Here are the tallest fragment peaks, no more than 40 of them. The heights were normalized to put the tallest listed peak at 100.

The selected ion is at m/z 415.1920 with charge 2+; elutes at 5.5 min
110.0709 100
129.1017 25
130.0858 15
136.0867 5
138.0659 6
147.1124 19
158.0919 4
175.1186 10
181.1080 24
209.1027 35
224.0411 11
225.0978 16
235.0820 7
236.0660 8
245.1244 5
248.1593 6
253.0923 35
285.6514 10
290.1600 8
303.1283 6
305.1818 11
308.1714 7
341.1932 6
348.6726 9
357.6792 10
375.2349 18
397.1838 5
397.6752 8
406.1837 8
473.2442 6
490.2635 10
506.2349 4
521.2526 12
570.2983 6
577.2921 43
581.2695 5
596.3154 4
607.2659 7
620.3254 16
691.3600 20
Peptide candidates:
* DHSDLSR (98%)
Modifications: none
Formula: C32H52N12O14
Error: -3.8 ppm
Matched intensity: 48%
Backbone bonds with an ion: 5 of 6
Taxon: Homo sapiens
Observed mass: 828.369 Da
Stretches of unproven order: L5-S6
Peak labels: 110.07 H immonium, 158.09 y1-NH3, 175.12 y1, 225.10 a2, 235.08 b2-H2O, 245.12 y2-NH3, 253.09 b2, 348.67 y6-H2O++, 357.68 y6++, 375.23 y3, 406.18 prec-H2O++, 490.26 y4, 577.29 y5
Likely interfering peptide: HAVSEGTK/2 at m/z 414.71, with 147.11 y1, 209.10 b2, 248.16 y2, 305.18 y3, 308.17 b3, 521.25 y5, 581.27 b6, 620.33 y6, 691.36 y7

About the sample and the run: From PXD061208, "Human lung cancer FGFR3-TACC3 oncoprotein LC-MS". Source species: Homo sapiens. Sample details: strain: A549; material: cell lysate immunoprecipitate; genotype: FGFR3 overexpression; extract: anti-FLAG immunoprecipitation. Proteolytic enzyme: trypsin. Instrument: Orbitrap Exploris 480, HCD.